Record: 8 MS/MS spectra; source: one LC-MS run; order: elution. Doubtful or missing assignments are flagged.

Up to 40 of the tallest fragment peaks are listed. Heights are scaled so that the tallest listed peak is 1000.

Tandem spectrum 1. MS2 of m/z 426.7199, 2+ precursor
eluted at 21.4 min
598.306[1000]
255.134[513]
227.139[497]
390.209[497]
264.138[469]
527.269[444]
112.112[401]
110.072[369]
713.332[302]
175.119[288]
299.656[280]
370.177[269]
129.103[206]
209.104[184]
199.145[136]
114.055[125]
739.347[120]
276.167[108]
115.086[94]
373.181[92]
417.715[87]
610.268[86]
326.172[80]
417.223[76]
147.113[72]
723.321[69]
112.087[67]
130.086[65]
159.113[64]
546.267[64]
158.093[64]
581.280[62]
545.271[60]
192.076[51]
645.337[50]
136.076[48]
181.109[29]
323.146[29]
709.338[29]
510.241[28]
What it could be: {"(+26.02)-IDAHNTR": "85%"}
Monoisotopic mass: 851.4250 Da | Source protein: Ketohexokinase (KHK, P50053) | Protein's organism: Homo sapiens
Peaks accounted for: H immonium = 110.072, R-NH3 immonium = 112.087, a1 = 112.112, y1-NH3 = 158.093, y1 = 175.119, internal-AH-CO = 181.109, internal-AH = 209.104, a2 = 227.139, b2 = 255.134, y4++ = 264.138, y2 = 276.167, y5++ = 299.656, internal-AHN = 323.146, b3 = 326.172, y3-NH3 = 373.181, y3 = 390.209, precursor-H2O++ = 417.715, y4-NH3 = 510.241, y4 = 527.269, y5-NH3 = 581.280, y5 = 598.306, y6 = 713.332

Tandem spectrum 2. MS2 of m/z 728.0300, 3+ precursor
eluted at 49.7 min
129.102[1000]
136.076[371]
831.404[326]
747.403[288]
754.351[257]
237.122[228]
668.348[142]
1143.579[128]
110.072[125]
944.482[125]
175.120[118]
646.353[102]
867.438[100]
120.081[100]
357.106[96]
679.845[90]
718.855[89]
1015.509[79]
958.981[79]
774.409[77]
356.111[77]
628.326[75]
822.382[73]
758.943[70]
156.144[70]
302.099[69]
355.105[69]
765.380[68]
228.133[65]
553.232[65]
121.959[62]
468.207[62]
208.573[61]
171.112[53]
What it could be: {"TYKGSLDC(+57.02)LAQIYGHEGLR picked at isotope +1": "90%"}
Monoisotopic mass: 2180.0684 Da | Source protein: Mitochondrial basic amino acids transporter (SLC25A29, Q8N8R3) | Protein's organism: Homo sapiens
Peaks accounted for: H immonium = 110.072, Y immonium = 136.076, y1 = 175.120, a2 = 237.122, y6 = 668.348, b7 = 765.380, y7 = 831.404, y8 = 944.482, y17++ = 958.981, y10 = 1143.579

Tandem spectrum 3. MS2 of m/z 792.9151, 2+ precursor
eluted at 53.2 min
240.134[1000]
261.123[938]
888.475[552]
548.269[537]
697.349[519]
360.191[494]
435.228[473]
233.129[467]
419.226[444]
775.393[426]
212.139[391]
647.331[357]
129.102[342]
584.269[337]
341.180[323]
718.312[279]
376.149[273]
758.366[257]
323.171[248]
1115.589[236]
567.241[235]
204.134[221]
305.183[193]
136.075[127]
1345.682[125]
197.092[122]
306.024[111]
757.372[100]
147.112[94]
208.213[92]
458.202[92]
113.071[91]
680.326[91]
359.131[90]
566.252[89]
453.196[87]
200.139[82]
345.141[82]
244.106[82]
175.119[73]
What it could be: {"(+26.02)-VNTENLLQVENTGK": "55%"}
Peaks accounted for: y1-H2O = 129.102, y1 = 147.112, y2 = 204.134, a2 = 212.139, b2 = 240.134, y3 = 305.183, b3-H2O = 323.171, b3 = 341.180, internal-NTE = 345.141, y4 = 419.226, b4-NH3 = 453.196, y5 = 548.269, b5-H2O = 566.252, b5-NH3 = 567.241, b5 = 584.269, y6 = 647.331, b6-NH3 = 680.326, b6 = 697.349, y7-H2O = 757.372, y7-NH3 = 758.366, y7 = 775.393, y8 = 888.475, y10 = 1115.589, y12 = 1345.682

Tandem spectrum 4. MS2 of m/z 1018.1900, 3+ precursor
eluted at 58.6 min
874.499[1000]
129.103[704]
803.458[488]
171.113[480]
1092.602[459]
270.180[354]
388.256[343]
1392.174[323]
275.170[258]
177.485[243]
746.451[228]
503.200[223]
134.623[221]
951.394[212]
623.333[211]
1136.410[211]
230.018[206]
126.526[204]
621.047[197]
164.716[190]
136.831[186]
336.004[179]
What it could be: {"VAVFTENASEVKIAEEN(+0.98)GAAFAGGTSLIQK": "65%", "VAVFTEN(+0.98)ASEVKIAEENGAAFAGGTSLIQK": "15%", "VAVFTENASEVKIAEENGAAFAGGTSLIQK picked at isotope +1": "10%"}
The extra dalton could be deamidation or an isotope peak.
Source protein: Large ribosomal subunit protein uL1m (MRPL1, Q9BYD6) | Protein's organism: Homo sapiens
Peaks accounted for for the leading candidate: y1-H2O = 129.103, b2 = 171.113, b3 = 270.180, y2 = 275.170, y3 = 388.256, y7 = 746.451, y8 = 803.458, y9 = 874.499, y11 = 1092.602, y27++ = 1392.174

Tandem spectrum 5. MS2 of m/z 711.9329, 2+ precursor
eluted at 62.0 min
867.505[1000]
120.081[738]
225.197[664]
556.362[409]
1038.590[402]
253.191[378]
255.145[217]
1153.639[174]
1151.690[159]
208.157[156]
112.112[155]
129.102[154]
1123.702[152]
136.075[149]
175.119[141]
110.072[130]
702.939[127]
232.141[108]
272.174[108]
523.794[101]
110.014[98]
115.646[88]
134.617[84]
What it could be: {"(+26.02)-ILFRPVASQLPR": "40%"}
Peaks accounted for: a1 = 112.112, F immonium = 120.081, y1 = 175.119, a2 = 225.197, b2 = 253.191, y2-NH3 = 255.145, y2 = 272.174, b4 = 556.362, precursor-H2O++ = 702.939, y8 = 867.505, a10 = 1123.702, b10 = 1151.690, y10-NH3 = 1153.639

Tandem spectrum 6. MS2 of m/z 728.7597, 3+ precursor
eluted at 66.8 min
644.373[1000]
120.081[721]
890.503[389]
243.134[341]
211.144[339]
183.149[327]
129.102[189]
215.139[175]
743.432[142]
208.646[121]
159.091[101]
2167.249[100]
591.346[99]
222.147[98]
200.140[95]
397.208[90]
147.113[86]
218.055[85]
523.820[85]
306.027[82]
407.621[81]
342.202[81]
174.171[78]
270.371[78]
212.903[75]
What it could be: {"(+26.02)-LAEGLKLTLDTIFVPNTGKK": "35%"}
Peaks accounted for: F immonium = 120.081, y1-H2O = 129.102, y1 = 147.113, a2 = 183.149, b2 = 211.144, internal-LT = 215.139, b4 = 397.208, b11++ = 591.346, y6 = 644.373, y7 = 743.432, y8 = 890.503

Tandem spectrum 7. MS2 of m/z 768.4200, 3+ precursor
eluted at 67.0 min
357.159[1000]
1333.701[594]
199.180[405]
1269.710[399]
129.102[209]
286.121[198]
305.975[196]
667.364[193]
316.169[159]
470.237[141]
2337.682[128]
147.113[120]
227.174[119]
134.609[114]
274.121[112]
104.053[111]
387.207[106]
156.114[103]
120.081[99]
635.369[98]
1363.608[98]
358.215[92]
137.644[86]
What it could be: {"ILMAAPGMAIPPFIM(+15.99)NTLEKK picked at isotope +1": "60%"}
Peaks accounted for: M immonium = 104.053, F immonium = 120.081, y1-H2O = 129.102, y1 = 147.113, a2 = 199.180, b2 = 227.174, internal-MAA = 274.121, internal-PGM = 286.121, internal-LMA = 316.169, internal-APGM = 357.159, b3 = 358.215, internal-LMAA = 387.207, y11++ = 667.364, y11-CH4SO = 1269.710, y11 = 1333.701

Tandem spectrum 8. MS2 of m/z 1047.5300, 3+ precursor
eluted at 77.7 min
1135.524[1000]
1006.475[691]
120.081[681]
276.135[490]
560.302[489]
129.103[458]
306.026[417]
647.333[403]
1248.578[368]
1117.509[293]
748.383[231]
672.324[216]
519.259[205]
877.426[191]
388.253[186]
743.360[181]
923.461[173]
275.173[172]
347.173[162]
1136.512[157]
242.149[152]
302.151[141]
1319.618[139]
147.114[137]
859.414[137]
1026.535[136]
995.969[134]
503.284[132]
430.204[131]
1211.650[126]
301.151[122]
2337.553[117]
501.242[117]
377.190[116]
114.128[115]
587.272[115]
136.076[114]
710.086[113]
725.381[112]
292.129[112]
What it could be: {"ATFQAYQILIGKDIEEAIEEETSGDLQK picked at isotope +1": "99%"}
Monoisotopic mass: 3138.5609 Da | Source protein: Annexin A13 (ANXA13, P27216) | Protein's organism: Homo sapiens
Peaks accounted for: F immonium = 120.081, y1-H2O = 129.103, Y immonium = 136.076, y1 = 147.114, internal-QI = 242.149, y2 = 275.173, internal-FQ = 276.135, internal-YQ = 292.129, internal-GKD = 301.151, b3-H2O = 302.151, internal-FQA = 347.173, y3 = 388.253, b4-H2O = 430.204, b5-H2O = 501.242, y4 = 503.284, b5 = 519.259, y5 = 560.302, y6 = 647.333, b13++ = 725.381, y7 = 748.383, y8-H2O = 859.414, y8 = 877.426, b8 = 923.461, y18++ = 995.969, y9 = 1006.475, y10-H2O = 1117.509, y10 = 1135.524, y11 = 1248.578, y12 = 1319.618

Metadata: Species: Homo sapiens. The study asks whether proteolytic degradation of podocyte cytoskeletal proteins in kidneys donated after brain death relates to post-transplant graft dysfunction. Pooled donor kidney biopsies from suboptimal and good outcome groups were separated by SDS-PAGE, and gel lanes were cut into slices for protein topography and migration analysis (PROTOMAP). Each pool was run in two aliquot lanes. Experimental condition: run type: fraction series; material: kidney cortex biopsy, pooled; fraction: gel slice 17. Protease for the digest: trypsin. The data come from Q Exactive HF.